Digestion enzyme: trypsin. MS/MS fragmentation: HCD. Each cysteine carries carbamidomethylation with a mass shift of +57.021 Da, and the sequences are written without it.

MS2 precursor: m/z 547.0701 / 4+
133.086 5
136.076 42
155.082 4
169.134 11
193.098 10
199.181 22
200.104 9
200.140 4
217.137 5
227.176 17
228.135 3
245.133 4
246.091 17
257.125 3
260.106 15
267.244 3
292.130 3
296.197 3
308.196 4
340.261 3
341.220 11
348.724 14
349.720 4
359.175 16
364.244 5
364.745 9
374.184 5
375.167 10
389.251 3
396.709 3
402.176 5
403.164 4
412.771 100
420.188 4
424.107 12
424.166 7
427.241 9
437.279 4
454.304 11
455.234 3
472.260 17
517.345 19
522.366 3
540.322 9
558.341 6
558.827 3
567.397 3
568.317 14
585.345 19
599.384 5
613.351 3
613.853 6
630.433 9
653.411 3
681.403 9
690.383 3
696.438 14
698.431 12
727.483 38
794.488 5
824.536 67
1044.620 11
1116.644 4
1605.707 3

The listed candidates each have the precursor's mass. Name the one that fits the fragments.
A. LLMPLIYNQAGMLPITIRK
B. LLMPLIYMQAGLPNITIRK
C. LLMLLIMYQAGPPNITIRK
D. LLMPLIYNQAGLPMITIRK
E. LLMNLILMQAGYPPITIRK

The answer is E, LLMNLILMQAGYPPITIRK.

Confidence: 99%
Identified fragments: immonium Y at 136.08, a2 at 199.18, int QA at 200.10, y3-NH3++ at 200.14, int LM-CO at 217.14, b2 at 227.18, int NL at 228.14, int LM at 245.13, int MN at 246.09, int QAG at 257.13, int MQ at 260.11, int AGY at 292.13, int PPI at 308.20, int LIL at 340.26, int NLI at 341.22, int LMN at 359.18, y6++ at 364.24, y7++ at 412.77, int QAGY at 420.19, int NLIL at 454.30, b4-NH3 at 455.23, b4 at 472.26, y4 at 517.35, b5-NH3 at 568.32, b5 at 585.35, y11-H2O++ at 613.35, y11-NH3++ at 613.85, y5 at 630.43, b6-NH3 at 681.40, b6 at 698.43, y6 at 727.48, b7-NH3 at 794.49, y7 at 824.54, y9 at 1044.62